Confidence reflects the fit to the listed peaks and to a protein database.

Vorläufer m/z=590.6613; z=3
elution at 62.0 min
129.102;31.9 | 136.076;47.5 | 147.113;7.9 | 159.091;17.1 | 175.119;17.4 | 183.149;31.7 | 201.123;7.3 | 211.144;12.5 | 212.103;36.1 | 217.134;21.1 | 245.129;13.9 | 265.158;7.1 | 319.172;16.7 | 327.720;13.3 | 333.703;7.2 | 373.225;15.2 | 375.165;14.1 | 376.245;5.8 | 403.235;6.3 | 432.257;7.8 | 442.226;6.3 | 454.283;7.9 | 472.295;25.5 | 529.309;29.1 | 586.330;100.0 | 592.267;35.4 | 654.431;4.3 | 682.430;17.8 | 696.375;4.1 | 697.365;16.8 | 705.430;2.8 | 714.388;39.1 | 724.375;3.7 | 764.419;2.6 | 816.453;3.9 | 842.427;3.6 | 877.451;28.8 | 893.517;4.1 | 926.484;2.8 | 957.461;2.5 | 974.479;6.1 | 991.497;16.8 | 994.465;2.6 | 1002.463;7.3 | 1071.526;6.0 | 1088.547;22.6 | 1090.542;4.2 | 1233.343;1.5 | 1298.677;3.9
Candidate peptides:
1. PFKVPIPNYQGPLGSR: very high
Molecular formula: C83H128N22O21; Calculated monoisotopic mass: 1768.9624 Da; Error: -0.2 ppm; Share of listed intensity explained: 77%; Bond coverage: 12 of 15; Neutral mass: 1768.962 Da; Stretches of unproven order: P1-F2, P5-I6, G14-S15
Peak identities: y1 = 175.12, y3 = 319.17, y4 = 432.26, y5 = 529.31, y5 2+ = 265.16, y6 = 586.33, y7 = 714.39, y8 = 877.45, y9 = 991.50, y10 = 1088.55, y12 = 1298.68, b2 = 245.13, b3 = 373.23, b4 = 472.30, b6 = 682.43, b8 = 893.52, y7-H2O = 696.38, y7-NH3 = 697.37, y9-NH3 = 974.48, y10-NH3 = 1071.53, b4-H2O = 454.28, a2 = 217.13, a6 = 654.43, internal-PI-CO = 183.15, internal-PI = 211.14, internal-PN = 212.10, internal-PNY = 375.17, imm(Y) = 136.08

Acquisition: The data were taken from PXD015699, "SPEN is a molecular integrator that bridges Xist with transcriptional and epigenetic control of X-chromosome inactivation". Organism: Mus musculus. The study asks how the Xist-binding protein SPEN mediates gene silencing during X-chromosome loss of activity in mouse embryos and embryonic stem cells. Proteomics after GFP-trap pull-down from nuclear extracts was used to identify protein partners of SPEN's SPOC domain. enzyme=trypsin. Peptides were fragmented with HCD and the spectra were recorded on Q Exactive HF-X.